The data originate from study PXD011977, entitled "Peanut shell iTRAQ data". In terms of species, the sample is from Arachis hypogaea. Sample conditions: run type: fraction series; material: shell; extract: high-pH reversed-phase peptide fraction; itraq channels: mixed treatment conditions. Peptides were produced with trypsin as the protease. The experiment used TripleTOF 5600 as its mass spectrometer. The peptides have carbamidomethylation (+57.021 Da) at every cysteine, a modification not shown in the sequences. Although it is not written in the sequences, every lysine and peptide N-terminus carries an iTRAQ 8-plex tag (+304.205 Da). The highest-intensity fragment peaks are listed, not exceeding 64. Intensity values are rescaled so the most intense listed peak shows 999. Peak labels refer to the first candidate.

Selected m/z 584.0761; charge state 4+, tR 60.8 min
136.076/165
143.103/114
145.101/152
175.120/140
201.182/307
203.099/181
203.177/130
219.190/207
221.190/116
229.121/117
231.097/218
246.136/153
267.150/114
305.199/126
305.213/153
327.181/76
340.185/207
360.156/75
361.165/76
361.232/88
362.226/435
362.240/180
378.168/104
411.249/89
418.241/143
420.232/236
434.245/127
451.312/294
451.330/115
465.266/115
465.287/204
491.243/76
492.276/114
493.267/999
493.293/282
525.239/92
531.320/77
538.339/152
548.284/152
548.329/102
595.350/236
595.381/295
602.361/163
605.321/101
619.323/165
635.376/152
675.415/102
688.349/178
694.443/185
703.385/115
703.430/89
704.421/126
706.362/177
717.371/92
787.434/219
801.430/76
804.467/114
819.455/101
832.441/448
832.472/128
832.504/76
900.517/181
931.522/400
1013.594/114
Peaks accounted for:
305.213 intact tag
340.185 internal PLE
360.156 internal TEF-H2O
362.240 b(1)
378.168 internal TEF
451.312 y(1)
465.287 a(2)
493.267 b(2)
595.381 y(3)
694.443 y(4)
832.441 b(5)
931.522 b(6)
Candidate sequences:
  GMPLEVITEFFAVGSK, probability 0.90
Chemical formula: C94[13C]14H173N23[15N]2O29S
Calculated monoisotopic mass: 2332.2962 Da
Mass error: -9.0 ppm
Explained intensity: 32%
Cleavages seen: 7 of 15
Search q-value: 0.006
Neutral mass: 2332.275 Da